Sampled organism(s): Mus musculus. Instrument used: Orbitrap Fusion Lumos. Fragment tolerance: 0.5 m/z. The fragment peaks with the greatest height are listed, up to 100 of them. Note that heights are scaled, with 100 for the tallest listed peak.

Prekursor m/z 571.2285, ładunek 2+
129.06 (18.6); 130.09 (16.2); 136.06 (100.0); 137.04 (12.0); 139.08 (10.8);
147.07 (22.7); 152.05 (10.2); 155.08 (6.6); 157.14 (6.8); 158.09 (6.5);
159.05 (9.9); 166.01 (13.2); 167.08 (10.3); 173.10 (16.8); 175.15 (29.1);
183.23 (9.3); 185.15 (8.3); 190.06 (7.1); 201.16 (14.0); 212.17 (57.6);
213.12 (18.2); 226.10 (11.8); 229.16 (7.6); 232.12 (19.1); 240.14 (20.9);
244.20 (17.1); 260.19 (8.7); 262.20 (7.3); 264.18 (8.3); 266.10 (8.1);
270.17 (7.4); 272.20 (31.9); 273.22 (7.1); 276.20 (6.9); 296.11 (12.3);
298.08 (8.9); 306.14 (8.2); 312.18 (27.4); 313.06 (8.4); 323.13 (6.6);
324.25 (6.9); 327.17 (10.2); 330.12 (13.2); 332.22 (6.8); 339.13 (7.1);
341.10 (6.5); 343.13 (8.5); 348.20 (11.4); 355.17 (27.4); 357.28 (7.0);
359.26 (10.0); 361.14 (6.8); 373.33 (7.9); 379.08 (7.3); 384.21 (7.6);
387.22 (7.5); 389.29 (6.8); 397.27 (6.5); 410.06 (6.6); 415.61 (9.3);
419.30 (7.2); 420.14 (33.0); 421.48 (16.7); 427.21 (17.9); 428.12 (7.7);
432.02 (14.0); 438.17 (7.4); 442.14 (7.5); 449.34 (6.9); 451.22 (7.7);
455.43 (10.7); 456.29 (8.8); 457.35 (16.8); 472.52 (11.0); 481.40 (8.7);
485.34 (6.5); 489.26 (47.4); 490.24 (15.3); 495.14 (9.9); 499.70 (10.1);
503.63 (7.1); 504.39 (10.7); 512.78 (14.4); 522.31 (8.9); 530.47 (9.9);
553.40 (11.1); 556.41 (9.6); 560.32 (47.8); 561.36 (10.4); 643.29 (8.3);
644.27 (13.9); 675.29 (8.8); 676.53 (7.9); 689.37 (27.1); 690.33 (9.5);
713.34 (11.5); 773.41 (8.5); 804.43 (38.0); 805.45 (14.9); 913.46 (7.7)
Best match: GS(ph)LDEAGAEGR 0.99
Mods: phosphorylation on S2; Calculated mass: 1140.4448 Da; Intensity explained: 24%; Cleavages seen: 7 of 10; Protein: Protein DENND6A (Dennd6a, Q8BH65); Precursor neutral mass: 1140.442 Da
Ion assignments: 157.14 y1-H2O, 175.15 y1, 232.12 y2, 240.14 b3-H3PO4, 355.17 b4-H3PO4, 361.14 y3, 489.26 y5, 490.24 y5 M+1, 522.31 precursor-H3PO4^2, 560.32 y6, 561.36 y6 M+1, 689.37 y7, 690.33 y7 M+1, 804.43 y8, 805.45 y8 M+1